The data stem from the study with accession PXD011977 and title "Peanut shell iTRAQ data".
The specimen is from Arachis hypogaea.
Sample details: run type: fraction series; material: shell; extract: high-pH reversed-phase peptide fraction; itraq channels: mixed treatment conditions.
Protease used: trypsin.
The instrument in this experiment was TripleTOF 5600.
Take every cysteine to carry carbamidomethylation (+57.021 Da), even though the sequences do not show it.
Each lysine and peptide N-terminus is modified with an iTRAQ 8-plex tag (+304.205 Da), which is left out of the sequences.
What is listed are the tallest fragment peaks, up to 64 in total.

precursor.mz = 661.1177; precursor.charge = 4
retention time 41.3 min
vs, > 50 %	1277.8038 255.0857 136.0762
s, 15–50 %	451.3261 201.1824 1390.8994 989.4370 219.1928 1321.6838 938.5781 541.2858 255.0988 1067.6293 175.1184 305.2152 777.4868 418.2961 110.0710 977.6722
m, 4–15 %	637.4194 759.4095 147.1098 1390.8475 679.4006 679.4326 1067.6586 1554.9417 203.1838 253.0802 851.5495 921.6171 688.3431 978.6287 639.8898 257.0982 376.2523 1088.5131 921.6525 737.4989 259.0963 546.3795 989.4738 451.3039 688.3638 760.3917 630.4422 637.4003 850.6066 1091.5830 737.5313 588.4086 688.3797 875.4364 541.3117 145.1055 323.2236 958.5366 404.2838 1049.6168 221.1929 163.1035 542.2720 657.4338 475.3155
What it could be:
1. KLAGLADLYVN(deam)DAFGTAHR	90%
Modifications: deamidation on N11
Chemical formula: C105[13C]14H189N31[15N]2O34
Error: -2.6 ppm
Cleavages seen: 11 of 18
Peak labels: immonium H 110.0710, immonium Y 136.0762, y1 175.1184, tag ion 305.2152, y5 541.2858, b5++ 546.3795, y6 688.3431, b1 737.4989, b9++ 777.4868, b2 850.6066, b3 921.6171, y9 989.4370, y10 1088.5131, b7 1277.8038, b8 1390.8994